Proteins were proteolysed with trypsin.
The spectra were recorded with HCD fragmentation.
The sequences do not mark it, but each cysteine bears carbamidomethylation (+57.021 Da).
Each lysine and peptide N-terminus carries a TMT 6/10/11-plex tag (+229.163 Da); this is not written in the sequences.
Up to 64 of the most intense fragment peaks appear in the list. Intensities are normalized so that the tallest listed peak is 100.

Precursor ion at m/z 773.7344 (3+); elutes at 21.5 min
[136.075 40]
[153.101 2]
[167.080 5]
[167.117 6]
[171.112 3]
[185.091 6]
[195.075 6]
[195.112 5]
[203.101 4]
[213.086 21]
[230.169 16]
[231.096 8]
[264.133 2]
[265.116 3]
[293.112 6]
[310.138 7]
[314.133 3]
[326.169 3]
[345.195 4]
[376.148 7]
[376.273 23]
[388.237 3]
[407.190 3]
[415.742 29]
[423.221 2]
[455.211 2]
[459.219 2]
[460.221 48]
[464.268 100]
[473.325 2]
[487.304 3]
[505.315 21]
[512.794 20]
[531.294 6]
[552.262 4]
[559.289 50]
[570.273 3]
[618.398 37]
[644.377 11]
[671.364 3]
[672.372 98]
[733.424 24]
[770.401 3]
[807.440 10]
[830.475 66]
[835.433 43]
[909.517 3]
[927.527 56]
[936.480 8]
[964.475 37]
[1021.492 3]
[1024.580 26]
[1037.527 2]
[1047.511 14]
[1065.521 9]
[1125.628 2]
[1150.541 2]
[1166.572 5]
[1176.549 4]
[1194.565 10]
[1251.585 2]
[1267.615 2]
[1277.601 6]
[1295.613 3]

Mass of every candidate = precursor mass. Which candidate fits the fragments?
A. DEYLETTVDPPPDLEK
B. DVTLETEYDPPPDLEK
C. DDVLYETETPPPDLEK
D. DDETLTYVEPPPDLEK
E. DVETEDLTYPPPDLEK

Answer: C
The number of matched b and y ions is 12 for A, 12 for B, 20 for C, 14 for D and 12 for E.

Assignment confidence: 0.99
Fragment matches: 464.268 (y6²⁺); 672.372 (b4); 830.475 (y5); 927.527 (y6); 559.289 (b3); 460.221 (b2); 835.433 (b5); 136.075 (immonium Y); 618.398 (y3); 964.475 (b6); 415.742 (y5²⁺); 1024.580 (y7); 733.424 (y4); 376.273 (y1); 213.086 (PD internal); 505.315 (y2); 512.794 (y7²⁺); 230.169 (cleaved tag); 1047.511 (b7-H2O); 644.377 (a4); 1194.565 (b8); 807.440 (a5); 1065.521 (b7); 936.480 (a6); 231.096 (ET internal); 310.138 (PPD internal); 185.091 (PD-CO internal); 293.112 (YE internal); 1277.601 (b9-H2O); 167.117 (PP-CO internal); 531.294 (a3); 195.112 (PP internal); 1166.572 (a8); 345.195 (b1); 203.101 (ET-CO internal); 1176.549 (b8-H2O); 552.262 (PPDLE internal); 1295.613 (b9); 407.190 (PPPD internal); 265.116 (YE-CO internal); 326.169 (PDL internal); 909.517 (y6-H2O); 487.304 (y2-H2O); 1037.527 (a7); 423.221 (PPDL internal); 1125.628 (y8); 1267.615 (a9); 455.211 (PDLE internal)